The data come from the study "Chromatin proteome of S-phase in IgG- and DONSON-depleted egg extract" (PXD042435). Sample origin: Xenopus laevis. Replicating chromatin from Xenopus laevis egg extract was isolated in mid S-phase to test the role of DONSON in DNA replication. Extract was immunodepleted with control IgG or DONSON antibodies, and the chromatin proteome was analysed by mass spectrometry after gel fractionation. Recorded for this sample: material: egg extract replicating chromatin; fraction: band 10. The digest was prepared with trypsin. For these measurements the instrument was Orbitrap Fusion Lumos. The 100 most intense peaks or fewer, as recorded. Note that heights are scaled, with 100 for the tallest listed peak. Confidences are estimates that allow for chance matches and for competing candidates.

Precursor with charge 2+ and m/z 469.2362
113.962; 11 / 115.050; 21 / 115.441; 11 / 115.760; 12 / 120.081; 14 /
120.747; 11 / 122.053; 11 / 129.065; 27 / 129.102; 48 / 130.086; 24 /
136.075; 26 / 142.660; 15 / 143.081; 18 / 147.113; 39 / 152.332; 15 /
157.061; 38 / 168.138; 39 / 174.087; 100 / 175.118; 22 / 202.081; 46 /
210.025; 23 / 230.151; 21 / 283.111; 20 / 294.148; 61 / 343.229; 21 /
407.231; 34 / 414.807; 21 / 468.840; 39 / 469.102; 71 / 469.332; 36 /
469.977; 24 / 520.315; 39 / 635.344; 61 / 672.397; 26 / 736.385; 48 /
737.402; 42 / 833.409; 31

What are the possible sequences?
1. NSTDLLM[Oxidation]K | very high, 99%

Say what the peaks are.
mz,ion
129.102,y1-H2O
130.086,y1-NH3
147.113,y1
174.087,a2
202.081,b2
230.151,y2-CH4SO
294.148,y2
407.231,y3
520.315,y4
635.344,y5
736.385,y6

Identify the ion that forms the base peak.
The ion observed at m/z 174.087 is a2. It represents the first 2 residues (NS), charge 1+, minus CO.

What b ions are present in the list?
b2.

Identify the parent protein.
Actin-related protein 2/3 complex subunit 5-A (arpc5-a, Q68FI4), residues 100 to 107.